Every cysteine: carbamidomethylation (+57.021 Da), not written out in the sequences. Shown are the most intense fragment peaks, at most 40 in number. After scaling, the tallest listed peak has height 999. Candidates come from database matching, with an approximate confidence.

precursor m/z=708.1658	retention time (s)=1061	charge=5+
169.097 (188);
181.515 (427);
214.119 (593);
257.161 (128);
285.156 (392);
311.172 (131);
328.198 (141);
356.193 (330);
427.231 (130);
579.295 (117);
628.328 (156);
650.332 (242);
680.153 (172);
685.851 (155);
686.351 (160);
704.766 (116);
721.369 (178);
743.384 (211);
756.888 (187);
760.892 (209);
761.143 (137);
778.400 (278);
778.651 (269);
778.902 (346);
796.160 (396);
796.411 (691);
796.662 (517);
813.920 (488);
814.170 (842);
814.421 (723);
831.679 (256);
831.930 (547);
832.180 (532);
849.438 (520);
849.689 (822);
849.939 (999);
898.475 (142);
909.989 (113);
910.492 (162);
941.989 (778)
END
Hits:
- AAAAAAAAGAAHAAKNEHVPTLQSPTLM[Oxidation]HSLGTLDR, 60%
Neutral mass: 3535.793 Da
Fragment annotation:
  898.475 y8
  941.989 y17++
  628.328 y17+++
  214.119 b3
  285.156 b4
  356.193 b5
  427.231 b6
  909.989 y17-CH4SO++
  257.161 a4
  328.198 a5
  704.766 p-NH3^5
  910.492 y17-CH4SO++ iso1

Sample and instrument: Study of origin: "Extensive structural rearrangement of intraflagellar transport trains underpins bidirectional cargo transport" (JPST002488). Sample organism: Chlamydomonas reinhardtii. Deciliated cilia cross-linked in situ with 1 mM DSSO, acetone precipitated, reduced, alkylated, digested with trypsin/LysC, C18 desalted, fractionated by Superdex 30 size exclusion chromatography; Orbitrap Eclipse LC-MS with FAIMS at several compensation voltages. Sample details: strain: CC-4422 (dhc1b-3, mt+); genotype: dhc1b-3 temperature-sensitive dynein-2 heavy chain mutant; material: cilia; treatment: 34 °C for 10 hours, in situ DSSO cross-linking; medium: Tris-acetate-phosphate (TAP); extract: DSSO cross-linked peptides, size exclusion chromatography fraction; fraction: SEC B2. Digestion was done with trypsin. Note that the instrument was Orbitrap Eclipse.